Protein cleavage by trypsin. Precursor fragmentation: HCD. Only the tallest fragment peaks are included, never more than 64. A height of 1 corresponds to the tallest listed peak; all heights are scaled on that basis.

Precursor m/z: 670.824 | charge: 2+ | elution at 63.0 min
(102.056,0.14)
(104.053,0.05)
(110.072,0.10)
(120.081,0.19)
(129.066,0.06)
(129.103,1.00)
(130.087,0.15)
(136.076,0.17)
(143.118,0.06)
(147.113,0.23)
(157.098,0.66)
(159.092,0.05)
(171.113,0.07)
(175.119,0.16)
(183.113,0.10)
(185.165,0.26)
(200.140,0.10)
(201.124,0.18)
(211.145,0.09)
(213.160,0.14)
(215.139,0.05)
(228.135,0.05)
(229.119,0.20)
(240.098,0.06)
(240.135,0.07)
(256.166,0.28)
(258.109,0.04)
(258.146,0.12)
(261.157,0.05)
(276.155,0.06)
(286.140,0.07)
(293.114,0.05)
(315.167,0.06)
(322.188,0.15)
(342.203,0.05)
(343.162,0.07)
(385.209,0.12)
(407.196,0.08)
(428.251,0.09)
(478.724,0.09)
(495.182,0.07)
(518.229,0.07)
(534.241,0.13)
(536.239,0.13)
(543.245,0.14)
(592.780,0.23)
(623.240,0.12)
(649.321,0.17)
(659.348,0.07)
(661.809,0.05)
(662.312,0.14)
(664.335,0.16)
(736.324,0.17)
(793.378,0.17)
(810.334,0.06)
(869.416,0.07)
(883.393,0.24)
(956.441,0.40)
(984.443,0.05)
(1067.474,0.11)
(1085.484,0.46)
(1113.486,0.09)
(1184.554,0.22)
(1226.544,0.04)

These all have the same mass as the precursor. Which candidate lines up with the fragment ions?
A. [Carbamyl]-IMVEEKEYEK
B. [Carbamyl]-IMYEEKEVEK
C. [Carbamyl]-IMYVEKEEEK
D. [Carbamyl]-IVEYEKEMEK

Candidate D.

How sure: 99%
Fragment matches: y1 = 147.113 | y2 = 276.155 | y3 = 407.196 | y4 = 536.239 | y5 = 664.335 | y6 = 793.378 | y7 = 956.441 | y7++ = 478.724 | y8 = 1085.484 | y8++ = 543.245 | y9 = 1184.554 | y9++ = 592.780 | b1 = 157.098 | b2 = 256.166 | b3 = 385.209 | y1-NH3 = 130.087 | y2-H2O = 258.146 | y4-H2O = 518.229 | y8-H2O = 1067.474 | y8-H2O++ = 534.241 | a1 = 129.103 | precursor-NH3++ = 662.312 | int(VE-CO) = 201.124 | int(VE) = 229.119 | int(EY) = 293.114 | immonium E = 102.056 | immonium M = 104.053 | immonium Y = 136.076